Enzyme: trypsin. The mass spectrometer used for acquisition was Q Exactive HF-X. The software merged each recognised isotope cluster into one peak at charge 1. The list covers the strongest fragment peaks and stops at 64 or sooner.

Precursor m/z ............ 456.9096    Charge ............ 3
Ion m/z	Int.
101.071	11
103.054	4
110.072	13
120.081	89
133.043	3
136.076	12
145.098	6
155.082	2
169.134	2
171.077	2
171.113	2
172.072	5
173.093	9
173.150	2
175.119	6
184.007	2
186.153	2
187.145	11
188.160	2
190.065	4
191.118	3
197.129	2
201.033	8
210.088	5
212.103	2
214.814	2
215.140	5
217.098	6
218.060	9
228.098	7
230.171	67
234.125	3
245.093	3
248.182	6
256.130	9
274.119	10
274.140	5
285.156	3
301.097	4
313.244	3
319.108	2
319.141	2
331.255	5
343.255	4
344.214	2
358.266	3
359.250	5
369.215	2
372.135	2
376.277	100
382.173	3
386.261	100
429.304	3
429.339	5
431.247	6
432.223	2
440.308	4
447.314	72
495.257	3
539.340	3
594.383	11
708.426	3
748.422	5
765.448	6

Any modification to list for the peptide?
Yep: carbamidomethylation on C2 and a TMT 6/10/11-plex tag on K11.

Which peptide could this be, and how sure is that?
{"GC(+57.02)TATLGNFAK(+229.16)": "very strong"}

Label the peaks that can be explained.
120.081	F immonium
133.043	C(cam) immonium
145.098	int. TA-CO
155.082	int. TA-H2O
171.113	int. LG
172.072	int. GN
173.093	int. TA
187.145	int. TL-CO
190.065	a(2)
197.129	int. TL-H2O
215.140	int. TL
218.060	b(2)
230.171	tag ion
256.130	int. TAT-H2O
274.140	int. TAT
285.156	int. LGN
301.097	b(3)-H2O
319.108	b(3)
319.141	int. GNF
358.266	y(1)-H2O
359.250	y(1)-NH3
372.135	b(4)-H2O
376.277	y(1)
429.304	y(2)-H2O
432.223	int. LGNF
447.314	y(2)
594.383	y(3)
708.426	y(4)
748.422	y(5)-NH3
765.448	y(5)

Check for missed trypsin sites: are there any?
Zero.

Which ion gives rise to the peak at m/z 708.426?
The peak at m/z 708.426 is the ion y(4), which here means the last 4 residues (NFAK), charge 1+.